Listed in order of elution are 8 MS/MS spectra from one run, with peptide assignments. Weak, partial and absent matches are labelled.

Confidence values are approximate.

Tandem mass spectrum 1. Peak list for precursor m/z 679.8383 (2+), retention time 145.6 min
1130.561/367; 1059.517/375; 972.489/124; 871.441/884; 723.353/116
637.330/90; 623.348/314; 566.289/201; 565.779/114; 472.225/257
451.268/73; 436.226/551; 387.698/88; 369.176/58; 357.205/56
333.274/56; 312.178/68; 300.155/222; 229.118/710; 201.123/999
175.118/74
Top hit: DIASTPHE(cam)LYR (prob. 65%); alternatively DIASTPH(cam)ELYR (prob. 5%); alternatively none of these (prob. 30%)
Marked peaks (best match):
  175.118 y1+
  201.123 a2+
  229.118 b2+
  300.155 b3+
  369.176 b4-H2O+
  387.698 y5++
  436.226 y6++
  451.268 y3+
  565.779 y9++
  637.330 y4+
  871.441 y6+
  972.489 y7+
  1059.517 y8+
  1130.561 y9+

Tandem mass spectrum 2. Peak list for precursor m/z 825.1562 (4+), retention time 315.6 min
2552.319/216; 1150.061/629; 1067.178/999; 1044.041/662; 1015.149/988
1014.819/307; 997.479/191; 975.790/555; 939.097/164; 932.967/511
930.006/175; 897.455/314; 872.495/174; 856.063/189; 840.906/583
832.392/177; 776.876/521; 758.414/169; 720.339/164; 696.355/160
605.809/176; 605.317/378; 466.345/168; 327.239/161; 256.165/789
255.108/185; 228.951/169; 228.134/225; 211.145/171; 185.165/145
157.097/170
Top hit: VGVVQYSHEGTFEAIQLDDERIDS(fo)LSSFK (prob. 15%); alternatively VGVVQYSHEGTFEAIQLDDERIDSLS(fo)SFK (prob. 15%); alternatively VGVVQYSHEGTFEAIQLDDERIDSLSS(fo)FK (prob. 15%); alternatively none of these (prob. 55%)
Marked peaks (best match):
  157.097 b2+
  228.134 VQ internal
  256.165 b3+
  605.317 y10++
  696.355 y6+
  720.339 y12++
  776.876 y13++
  832.392 y14-NH3++
  840.906 y14++
  897.455 y15++
  932.967 y16++
  939.097 y24+++
  997.479 y17++
  1014.819 y26+++
  1015.149 y26+++ isotope
  1150.061 y20++

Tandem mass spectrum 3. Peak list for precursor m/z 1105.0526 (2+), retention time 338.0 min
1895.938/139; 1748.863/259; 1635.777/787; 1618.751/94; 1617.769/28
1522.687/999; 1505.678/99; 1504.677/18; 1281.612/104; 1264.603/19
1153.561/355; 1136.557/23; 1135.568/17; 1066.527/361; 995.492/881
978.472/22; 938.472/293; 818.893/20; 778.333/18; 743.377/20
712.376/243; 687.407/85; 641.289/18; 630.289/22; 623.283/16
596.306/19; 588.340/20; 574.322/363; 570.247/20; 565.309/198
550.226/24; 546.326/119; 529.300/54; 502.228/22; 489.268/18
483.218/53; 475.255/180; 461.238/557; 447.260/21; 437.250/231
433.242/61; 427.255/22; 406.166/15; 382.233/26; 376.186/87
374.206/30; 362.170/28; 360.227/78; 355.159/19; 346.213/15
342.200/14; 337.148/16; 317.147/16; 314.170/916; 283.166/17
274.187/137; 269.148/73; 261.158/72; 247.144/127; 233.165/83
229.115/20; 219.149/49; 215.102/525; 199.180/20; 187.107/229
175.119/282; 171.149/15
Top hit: DVVFLID(-h2o)GSQSAGPEFQYVR (prob. 70%); alternatively DVVFLIDGS(-h2o)QSAGPEFQYVR (prob. 15%)
Taxon: Homo sapiens
Marked peaks (best match):
  175.119 y1+
  187.107 a2+
  215.102 b2+
  219.149 VF-CO internal
  233.165 FL-CO internal
  247.144 VF internal
  261.158 FL internal
  274.187 y2+
  314.170 b3+
  346.213 VVF internal
  355.159 ID(-h2o)GS internal
  360.227 VFL internal
  433.242 a4+
  437.250 y3+
  461.238 b4+
  502.228 PEFQ internal
  546.326 a5+
  565.309 y4+
  574.322 b5+
  687.407 b6+
  712.376 y5+
  938.472 y7+
  978.472 y8-NH3+
  995.492 y8+
  1066.527 y9+
  1153.561 y10+
  1264.603 y11-NH3+
  1281.612 y11+
  1504.677 y14-H2O+
  1522.687 y14+
  1617.769 y15-H2O+
  1618.751 y15-NH3+
  1635.777 y15+
  1748.863 y16+
  1895.938 y17+

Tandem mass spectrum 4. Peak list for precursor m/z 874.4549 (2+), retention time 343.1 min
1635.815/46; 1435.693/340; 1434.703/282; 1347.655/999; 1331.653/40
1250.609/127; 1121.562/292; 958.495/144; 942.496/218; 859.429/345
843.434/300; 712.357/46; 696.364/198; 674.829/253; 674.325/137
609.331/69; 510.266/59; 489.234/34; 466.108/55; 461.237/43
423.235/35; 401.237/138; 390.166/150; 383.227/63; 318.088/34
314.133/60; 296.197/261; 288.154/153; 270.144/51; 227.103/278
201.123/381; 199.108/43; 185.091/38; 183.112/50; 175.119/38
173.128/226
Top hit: none found

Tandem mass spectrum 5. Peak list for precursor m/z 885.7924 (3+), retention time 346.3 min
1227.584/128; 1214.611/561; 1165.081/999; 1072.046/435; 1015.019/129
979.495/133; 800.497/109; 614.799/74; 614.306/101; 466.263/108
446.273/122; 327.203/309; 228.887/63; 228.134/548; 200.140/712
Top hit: NLVWNAGALHYSDEVE(cam)IIQGLTR (prob. 10%); alternatively NLVWNAGALH(cam)YSDEVEIIQGLTR (prob. 10%); alternatively NLVWNAGALHYSDE(cam)VEIIQGLTR (prob. 10%); alternatively NLVWNAGALHYSD(cam)EVEIIQGLTR (prob. 10%); alternatively none of these (prob. 60%)
Marked peaks (best match):
  200.140 a2+
  228.134 b2+
  327.203 b3+
  446.273 y4+
  800.497 y7+
  979.495 y17++
  1015.019 y18++
  1072.046 y19++
  1165.081 y20++
  1214.611 y21++

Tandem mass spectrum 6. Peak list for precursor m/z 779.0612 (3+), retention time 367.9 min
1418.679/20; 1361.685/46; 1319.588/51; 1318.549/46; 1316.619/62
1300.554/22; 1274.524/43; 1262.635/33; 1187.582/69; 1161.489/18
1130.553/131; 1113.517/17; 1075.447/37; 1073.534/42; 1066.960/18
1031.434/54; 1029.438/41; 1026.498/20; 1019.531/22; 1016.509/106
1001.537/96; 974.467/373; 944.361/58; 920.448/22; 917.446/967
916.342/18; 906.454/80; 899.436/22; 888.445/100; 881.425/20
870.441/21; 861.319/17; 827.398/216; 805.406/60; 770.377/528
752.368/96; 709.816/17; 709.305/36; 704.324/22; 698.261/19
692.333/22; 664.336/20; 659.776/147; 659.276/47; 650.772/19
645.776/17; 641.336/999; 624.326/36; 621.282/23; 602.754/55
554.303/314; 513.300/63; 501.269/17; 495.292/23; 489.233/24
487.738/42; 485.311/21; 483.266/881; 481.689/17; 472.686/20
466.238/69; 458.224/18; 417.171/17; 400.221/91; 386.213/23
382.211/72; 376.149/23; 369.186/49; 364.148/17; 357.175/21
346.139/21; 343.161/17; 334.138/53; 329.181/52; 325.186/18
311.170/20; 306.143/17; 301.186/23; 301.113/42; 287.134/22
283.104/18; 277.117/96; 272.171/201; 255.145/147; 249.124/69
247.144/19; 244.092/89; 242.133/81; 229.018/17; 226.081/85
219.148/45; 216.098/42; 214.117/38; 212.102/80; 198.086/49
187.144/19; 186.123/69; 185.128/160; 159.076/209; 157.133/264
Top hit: ALGSAIEYTIE(cam)NVFESAPNPR (prob. 75%); alternatively none of these (prob. 25%)
Marked peaks:
  157.133 a2+
  159.076 SA internal
  185.128 b2+
  186.123 NV-CO internal
  198.086 GSA-H2O internal
  212.102 PN internal
  214.117 NV internal
  216.098 GSA internal
  219.148 VF-CO internal
  247.144 VF internal
  249.124 FE-CO internal
  255.145 y2-NH3+
  272.171 y2+
  277.117 FE internal
  283.104 E(cam)N-H2O internal
  301.113 E(cam)N internal
  301.186 a4+
  311.170 b4-H2O+
  329.181 b4+
  346.139 FES-H2O internal
  364.148 FES internal
  369.186 y3-NH3+
  382.211 b5-H2O+
  386.213 y3+
  400.221 b5+
  466.238 y4-NH3+
  483.266 y4+
  495.292 b6-H2O+
  513.300 b6+
  554.303 y5+
  641.336 y6+
  752.368 y7-H2O+
  770.377 y7+
  805.406 b8+
  888.445 b9-H2O+
  899.436 y8-H2O+
  906.454 b9+
  917.446 y8+
  1016.509 y9+
  1019.531 b10+
  1130.553 y10+
  1187.582 b11-H2O+
  1316.619 y11+

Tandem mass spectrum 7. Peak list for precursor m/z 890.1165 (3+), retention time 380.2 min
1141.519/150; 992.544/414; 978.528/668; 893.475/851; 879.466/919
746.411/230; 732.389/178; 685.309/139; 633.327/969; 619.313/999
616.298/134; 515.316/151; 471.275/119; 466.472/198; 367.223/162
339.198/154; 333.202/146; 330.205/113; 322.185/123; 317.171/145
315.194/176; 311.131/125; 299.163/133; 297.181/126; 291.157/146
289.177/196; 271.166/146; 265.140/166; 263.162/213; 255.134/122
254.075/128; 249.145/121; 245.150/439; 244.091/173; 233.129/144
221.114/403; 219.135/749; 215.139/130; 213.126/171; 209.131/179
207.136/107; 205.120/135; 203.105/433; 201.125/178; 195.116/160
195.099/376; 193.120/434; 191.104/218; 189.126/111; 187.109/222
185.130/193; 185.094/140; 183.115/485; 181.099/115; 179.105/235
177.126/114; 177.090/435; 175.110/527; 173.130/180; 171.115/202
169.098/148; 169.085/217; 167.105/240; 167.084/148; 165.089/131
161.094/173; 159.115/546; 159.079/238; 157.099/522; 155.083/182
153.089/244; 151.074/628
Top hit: GADQAELEEIAFDSSLVFIPAE(me)FR (prob. 25%); alternatively GADQAELEE(me)IAFDSSLVFIPAEFR (prob. 5%); alternatively GADQAELE(me)EIAFDSSLVFIPAEFR (prob. 5%); alternatively none of these (prob. 65%)
Marked peaks (best match):
  233.129 y3++
  244.091 b3+
  317.171 y5++
  322.185 y2+
  616.298 y5-NH3+
  633.327 y5+
  685.309 b7+
  746.411 y6+
  893.475 y7+
  992.544 y8+

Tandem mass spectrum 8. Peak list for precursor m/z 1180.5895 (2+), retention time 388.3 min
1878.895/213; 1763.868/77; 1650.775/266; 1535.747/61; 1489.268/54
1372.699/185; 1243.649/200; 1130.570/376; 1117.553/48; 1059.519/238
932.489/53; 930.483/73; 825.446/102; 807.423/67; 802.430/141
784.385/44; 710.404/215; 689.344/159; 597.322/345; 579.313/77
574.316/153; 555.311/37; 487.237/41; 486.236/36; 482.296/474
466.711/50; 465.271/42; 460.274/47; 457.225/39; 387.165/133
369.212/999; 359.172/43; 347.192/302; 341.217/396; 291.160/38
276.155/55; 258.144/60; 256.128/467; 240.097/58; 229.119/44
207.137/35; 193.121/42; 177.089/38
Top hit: (fo)-LNLLDLDYELAEQLDNIAEK (prob. 80%); alternatively none of these (prob. 20%)
Marked peaks:
  229.119 LD internal
  256.128 b2+
  258.144 y2-H2O+
  276.155 y2+
  341.217 a3+
  347.192 y3+
  369.212 b3+
  457.225 LDLD internal
  460.274 y4+
  465.271 b4-NH3+
  482.296 b4+
  574.316 y5+
  579.313 b5-H2O+
  597.322 b5+
  689.344 y6+
  710.404 b6+
  802.430 y7+
  807.423 b7-H2O+
  825.446 b7+
  930.483 y8+
  1059.519 y9+
  1117.553 b9+
  1130.570 y10+
  1243.649 y11+
  1372.699 y12+
  1535.747 y13+
  1650.775 y14+
  1763.868 y15+
  1878.895 y16+

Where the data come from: Sample organism: Homo sapiens. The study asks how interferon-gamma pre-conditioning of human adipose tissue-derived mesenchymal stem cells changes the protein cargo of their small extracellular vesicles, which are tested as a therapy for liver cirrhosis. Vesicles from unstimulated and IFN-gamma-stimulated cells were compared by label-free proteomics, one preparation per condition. Conditions of this sample: strain: adipose tissue-derived mesenchymal stem cells (passage 4); material: small extracellular vesicles from culture supernatant; treatment: interferon gamma pre-conditioning; medium: serum-free advanced DMEM with GlutaMAX; time: 48 h conditioning; extract: ultracentrifugation-enriched small extracellular vesicles, tryptic digest. The enzyme used for digestion was trypsin. Note that the instrument was Q Exactive HF.